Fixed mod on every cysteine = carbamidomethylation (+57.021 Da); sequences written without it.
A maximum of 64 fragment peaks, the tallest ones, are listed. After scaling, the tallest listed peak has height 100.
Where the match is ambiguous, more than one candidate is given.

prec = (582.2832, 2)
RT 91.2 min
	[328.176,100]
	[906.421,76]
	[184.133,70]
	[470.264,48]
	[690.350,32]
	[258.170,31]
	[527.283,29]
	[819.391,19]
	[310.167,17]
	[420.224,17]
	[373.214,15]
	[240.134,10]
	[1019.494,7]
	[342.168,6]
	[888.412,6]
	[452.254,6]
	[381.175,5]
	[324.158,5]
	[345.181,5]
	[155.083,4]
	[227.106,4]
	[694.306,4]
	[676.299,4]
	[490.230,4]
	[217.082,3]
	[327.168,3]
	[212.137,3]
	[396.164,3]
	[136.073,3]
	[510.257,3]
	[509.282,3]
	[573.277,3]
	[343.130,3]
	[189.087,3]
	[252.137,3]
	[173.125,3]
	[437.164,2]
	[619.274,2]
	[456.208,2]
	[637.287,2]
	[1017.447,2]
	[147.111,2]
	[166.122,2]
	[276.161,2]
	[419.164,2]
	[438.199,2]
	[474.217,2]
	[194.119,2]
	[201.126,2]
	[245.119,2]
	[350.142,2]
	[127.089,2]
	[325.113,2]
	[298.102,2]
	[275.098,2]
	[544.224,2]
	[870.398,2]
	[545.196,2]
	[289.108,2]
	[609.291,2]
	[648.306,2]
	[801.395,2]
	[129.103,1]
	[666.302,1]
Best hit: GSISEYGPPEK, probability 99%
Mods: none
Chemical formula: C51H78N12O19
Calculated mass: 1162.5506 Da
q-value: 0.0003
Observed mass: 1162.552 Da
Order not fixed by the main ion series: G1-S2
Peak labels: 127.089: internal GP-28; 129.103: y1-18; 136.073: immonium Y; 147.111: y1; 155.083: internal GP; 189.087: internal SE-28; 217.082: internal SE; 240.134: b3-18; 252.137: internal GPP; 324.158: internal PPE; 327.168: b4-18; 345.181: b4; 373.214: y3; 381.175: internal GPPE; 452.254: y4-18; 456.208: b5-18; 470.264: y4; 474.217: b5; 509.282: y5-18; 510.257: y9(2+); 527.283: y5; 573.277: p-18(2+); 609.291: a6; 619.274: b6-18; 637.287: b6; 676.299: b7-18; 690.350: y6; 694.306: b7; 819.391: y7; 870.398: b9-18; 888.412: b9; 906.421: y8; 1017.447: b10; 1019.494: y9

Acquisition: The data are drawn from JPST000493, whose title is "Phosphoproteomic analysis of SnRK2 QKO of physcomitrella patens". Digestion was done with trypsin. For these measurements the instrument was TripleTOF 5600.